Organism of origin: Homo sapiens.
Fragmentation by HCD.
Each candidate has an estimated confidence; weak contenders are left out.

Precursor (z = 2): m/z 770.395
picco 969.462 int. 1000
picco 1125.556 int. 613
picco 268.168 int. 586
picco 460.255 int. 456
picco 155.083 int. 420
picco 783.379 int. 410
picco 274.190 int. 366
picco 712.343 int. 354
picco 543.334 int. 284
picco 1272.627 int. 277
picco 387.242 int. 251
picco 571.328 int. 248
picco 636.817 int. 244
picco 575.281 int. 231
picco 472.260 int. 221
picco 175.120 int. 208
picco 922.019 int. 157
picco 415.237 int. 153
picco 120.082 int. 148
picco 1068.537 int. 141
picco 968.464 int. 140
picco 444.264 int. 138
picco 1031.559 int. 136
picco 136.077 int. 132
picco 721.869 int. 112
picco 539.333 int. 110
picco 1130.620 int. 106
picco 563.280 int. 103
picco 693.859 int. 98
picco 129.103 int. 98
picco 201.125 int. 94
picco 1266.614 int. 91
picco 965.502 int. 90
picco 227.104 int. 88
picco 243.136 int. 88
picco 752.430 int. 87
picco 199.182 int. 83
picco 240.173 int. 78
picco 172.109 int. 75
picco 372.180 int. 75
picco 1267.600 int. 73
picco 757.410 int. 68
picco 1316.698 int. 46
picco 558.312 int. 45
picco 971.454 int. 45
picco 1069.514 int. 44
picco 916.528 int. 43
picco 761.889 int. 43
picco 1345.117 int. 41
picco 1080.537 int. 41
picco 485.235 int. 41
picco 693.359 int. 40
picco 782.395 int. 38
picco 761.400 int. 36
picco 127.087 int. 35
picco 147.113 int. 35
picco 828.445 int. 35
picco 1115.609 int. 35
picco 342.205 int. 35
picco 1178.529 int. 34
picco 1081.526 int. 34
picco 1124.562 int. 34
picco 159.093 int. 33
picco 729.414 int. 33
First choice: PGLFGVWAHN(deam)GEVR (0.99)
Monoisotopic mass: 1538.7630 Da; Matched intensity: 77%; Bond coverage: 12 of 13
Peaks accounted for: Imm-F (120.082) | a2 (127.087) | b2 (155.083) | Imm-W (159.093) | y1 (175.120) | a3 (240.173) | b3 (268.168) | y2 (274.190) | a4 (387.242) | b4 (415.237) | a5 (444.264) | y4 (460.255) | b5 (472.260) | y8++ (485.235) | a6 (543.334) | y10++ (563.280) | b6 (571.328) | y5 (575.281) | y11++ (636.817) | y12++ (693.359) | y6 (712.343) | y13++ (721.869) | a7 (729.414) | b7 (757.410) | precursor-NH3++ (761.889) | y7 (783.379) | b8 (828.445) | b9 (965.502) | y8 (969.462) | y9 (1068.537) | b10 (1080.537) | y10 (1125.556) | y11 (1272.627)